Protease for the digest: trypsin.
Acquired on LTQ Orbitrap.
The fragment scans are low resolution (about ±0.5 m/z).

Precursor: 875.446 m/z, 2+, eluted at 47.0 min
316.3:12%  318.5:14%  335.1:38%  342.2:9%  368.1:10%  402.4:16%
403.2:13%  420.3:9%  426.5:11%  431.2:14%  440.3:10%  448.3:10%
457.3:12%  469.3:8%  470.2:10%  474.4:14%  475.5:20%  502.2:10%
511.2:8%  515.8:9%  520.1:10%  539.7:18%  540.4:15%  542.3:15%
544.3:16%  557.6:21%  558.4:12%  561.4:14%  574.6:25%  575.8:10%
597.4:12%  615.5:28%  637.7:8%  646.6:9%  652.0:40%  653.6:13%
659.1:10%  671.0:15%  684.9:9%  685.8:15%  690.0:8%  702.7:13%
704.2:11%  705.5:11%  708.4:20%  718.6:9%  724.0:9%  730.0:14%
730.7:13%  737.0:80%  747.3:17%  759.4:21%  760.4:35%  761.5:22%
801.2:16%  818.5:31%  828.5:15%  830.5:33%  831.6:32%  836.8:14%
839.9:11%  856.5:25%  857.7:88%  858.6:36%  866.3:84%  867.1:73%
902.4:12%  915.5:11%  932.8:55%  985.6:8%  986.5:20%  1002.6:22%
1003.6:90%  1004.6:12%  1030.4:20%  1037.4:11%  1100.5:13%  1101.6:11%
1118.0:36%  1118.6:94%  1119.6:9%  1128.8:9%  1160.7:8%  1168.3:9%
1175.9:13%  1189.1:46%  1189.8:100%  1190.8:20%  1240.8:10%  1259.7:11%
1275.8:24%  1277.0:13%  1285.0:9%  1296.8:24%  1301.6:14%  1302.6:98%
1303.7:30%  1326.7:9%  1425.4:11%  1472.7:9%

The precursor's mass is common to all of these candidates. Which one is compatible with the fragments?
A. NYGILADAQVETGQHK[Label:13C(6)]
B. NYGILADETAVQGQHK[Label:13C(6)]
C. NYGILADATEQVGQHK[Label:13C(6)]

Answer C: NYGILADATEQVGQHK[Label:13C(6)]. In terms of matched b and y ions, the counts are 18 for A, 17 for B and 20 for C.

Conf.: almost certain
Peak annotations: {"335.1": "b3", "420.3": "a4", "431.2": "b4-NH3", "448.3": "b4", "457.3": "y4-H2O", "475.5": "y4", "544.3": "b5-NH3", "561.4": "b5", "574.6": "y5", "615.5": "b6-NH3", "652.0": "y12^2", "702.7": "y6", "737.0": "y14^2", "747.3": "b7", "818.5": "b8", "866.3": "parent-H2O^2", "932.8": "y8", "985.6": "y9-H2O", "1003.6": "y9", "1004.6": "y9 13C", "1118.6": "y10", "1119.6": "y10 13C", "1189.8": "y11", "1190.8": "y11 13C", "1275.8": "b12", "1302.6": "y12", "1303.7": "y12 13C", "1472.7": "y14"}